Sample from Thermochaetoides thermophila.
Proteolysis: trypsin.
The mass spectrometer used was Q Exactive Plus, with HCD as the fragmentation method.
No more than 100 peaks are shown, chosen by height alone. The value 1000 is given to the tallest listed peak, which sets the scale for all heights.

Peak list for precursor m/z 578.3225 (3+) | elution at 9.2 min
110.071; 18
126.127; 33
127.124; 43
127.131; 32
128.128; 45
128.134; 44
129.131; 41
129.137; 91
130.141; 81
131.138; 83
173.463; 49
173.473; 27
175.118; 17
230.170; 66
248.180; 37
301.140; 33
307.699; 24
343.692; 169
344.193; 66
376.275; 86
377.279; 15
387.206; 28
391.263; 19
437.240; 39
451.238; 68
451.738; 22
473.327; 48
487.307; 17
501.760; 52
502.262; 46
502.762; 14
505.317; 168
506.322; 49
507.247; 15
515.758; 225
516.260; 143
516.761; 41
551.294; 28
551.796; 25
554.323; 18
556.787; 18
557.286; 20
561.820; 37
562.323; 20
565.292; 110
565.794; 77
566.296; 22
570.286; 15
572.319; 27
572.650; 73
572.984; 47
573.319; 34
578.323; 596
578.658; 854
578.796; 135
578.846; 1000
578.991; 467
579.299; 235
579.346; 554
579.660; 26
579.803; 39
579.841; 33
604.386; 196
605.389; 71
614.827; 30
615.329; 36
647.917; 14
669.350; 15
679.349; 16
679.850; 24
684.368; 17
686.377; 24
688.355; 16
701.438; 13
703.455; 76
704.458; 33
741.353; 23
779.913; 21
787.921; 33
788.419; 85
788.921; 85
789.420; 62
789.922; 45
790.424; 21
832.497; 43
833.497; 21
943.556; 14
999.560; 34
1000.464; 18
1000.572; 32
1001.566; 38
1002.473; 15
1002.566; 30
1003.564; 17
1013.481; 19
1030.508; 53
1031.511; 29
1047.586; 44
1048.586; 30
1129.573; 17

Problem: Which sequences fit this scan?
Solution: [TMT6plex]-RGQDSQEVVEK[TMT6plex] (almost certain, 99%)

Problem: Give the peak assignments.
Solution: 578.658 prec^3 13C, 578.323 prec^3, 578.991 prec^3 13C2, 515.758 b7^2, 604.386 y3, 343.692 b4^2, 505.317 y2, 516.260 b7^2 13C, 565.292 b8^2, 129.137 reporter, 376.275 y1, 131.138 reporter, 130.141 reporter, 565.794 b8^2 13C, 703.455 y4, 572.650 prec-NH3^3, 605.389 y3 13C, 451.238 b6^2, 230.170 tag ion, 344.193 b4^2 13C, 1030.508 b7, 506.322 y2 13C, 572.984 prec-NH3^3 13C, 128.128 reporter, 1047.586 y7, 128.134 reporter, 127.124 reporter, 832.497 y5, 129.131 reporter, 516.761 b7^2 13C2, 615.329 b9^2 13C, 573.319 prec-NH3^3 13C2, 126.127 reporter, 704.458 y4 13C, 127.131 reporter, 614.827 b9^2, 1048.586 y7 13C, 1031.511 b7 13C, 387.206 b5^2, 572.319 prec-H2O^3, 679.850 b10^2 13C, 686.377 b4, 451.738 b6^2 13C, 566.296 b8^2 13C2, 833.497 y5 13C, 1013.481 b7-NH3, 554.323 b3-NH3, 487.307 y2-H2O, 1129.573 b8, 679.349 b10^2, 377.279 y1 13C, 669.350 b4-NH3, 507.247 b7-NH3^2

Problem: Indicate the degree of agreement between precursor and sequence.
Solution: The calculated m/z equals 578.3246; accordingly, the error equals -3.7 ppm.

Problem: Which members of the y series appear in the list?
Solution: y1, y2, y3, y4, y5 and y7.

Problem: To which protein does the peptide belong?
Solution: Adenylyltransferase and sulfurtransferase uba4 (uba4, G0SC54, Chaetomium thermophilum), residues 399 to 409.